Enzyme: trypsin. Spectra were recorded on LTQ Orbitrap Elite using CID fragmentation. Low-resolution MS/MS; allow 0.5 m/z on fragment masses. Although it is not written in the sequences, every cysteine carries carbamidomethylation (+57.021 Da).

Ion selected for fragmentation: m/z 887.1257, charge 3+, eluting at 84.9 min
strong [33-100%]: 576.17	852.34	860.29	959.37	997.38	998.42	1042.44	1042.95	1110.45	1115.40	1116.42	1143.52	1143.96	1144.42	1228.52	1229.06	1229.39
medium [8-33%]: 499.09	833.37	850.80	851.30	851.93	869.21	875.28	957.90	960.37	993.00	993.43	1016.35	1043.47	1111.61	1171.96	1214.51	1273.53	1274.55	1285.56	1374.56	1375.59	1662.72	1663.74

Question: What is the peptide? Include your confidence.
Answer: RSTALSVEDGVVATYIHNAVSDGLGK - near certain

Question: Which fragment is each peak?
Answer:
y10^2	499.09
y6	576.17
y17^2	851.30
y9	860.29
b18^2	957.90
b9	959.37
b9 isotope	960.37
b19^2	993.00
y10	997.38
y10 isotope	998.42
b10	1016.35
b20^2	1042.95
y11	1110.45
y11 isotope	1111.61
b11	1115.40
b11 isotope	1116.42
b22^2	1143.52
b23^2	1171.96
b12	1214.51
b24^2	1229.06
y12	1273.53
y12 isotope	1274.55
b13	1285.56
y13	1374.56
y13 isotope	1375.59
b16	1662.72
b16 isotope	1663.74

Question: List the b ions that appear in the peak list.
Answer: b9, b10, b11, b12, b13, b16, b18, b19, b20, b22, b23 and b24.

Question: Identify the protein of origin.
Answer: Elongation factor Ts (tsf, A0A4Q1TSC3, Rhizobium leguminosarum), residues 141 to 166; the same sequence is also encoded elsewhere (other genes: 1).